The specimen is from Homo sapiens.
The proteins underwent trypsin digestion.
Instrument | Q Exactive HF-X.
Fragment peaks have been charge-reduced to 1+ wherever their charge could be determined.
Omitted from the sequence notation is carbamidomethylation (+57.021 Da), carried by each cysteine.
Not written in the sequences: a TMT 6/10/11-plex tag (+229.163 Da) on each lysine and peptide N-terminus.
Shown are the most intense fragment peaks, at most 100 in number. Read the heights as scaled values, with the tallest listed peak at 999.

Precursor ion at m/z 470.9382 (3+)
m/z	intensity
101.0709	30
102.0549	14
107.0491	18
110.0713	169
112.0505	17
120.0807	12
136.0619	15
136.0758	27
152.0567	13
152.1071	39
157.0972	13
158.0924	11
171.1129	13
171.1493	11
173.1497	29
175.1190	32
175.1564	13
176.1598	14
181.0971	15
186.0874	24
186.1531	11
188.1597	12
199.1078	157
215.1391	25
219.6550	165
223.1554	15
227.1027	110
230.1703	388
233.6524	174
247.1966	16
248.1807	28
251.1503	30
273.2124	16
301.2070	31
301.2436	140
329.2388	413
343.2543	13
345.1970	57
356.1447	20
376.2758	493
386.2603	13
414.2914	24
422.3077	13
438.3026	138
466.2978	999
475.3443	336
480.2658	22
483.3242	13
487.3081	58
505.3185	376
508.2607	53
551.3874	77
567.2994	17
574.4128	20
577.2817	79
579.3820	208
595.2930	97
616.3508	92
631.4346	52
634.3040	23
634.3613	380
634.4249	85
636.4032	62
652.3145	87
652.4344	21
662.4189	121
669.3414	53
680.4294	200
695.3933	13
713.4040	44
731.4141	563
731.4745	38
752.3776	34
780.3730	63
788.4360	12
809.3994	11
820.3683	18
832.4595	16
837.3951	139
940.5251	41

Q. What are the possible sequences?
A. DYSGQGVVK
Certainty: 99%

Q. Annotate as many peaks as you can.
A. 101.07 Q immonium | 136.08 Y immonium | 230.17 tag ion | 345.20 b1 | 376.28 y1 | 475.34 y2 | 480.27 a2 | 508.26 b2 | 567.30 a3 | 574.41 y3 | 577.28 b3-H2O | 595.29 b3 | 631.43 y4 | 634.30 b4-H2O | 652.31 b4 | 752.38 a5 | 780.37 b5 | 809.40 a6 | 820.37 b6-NH3 | 837.40 b6

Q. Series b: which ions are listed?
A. b1, b2, b3, b4, b5 and b6.

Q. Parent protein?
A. WD repeat-containing protein 1 (WDR1, O75083), residues 397 to 405.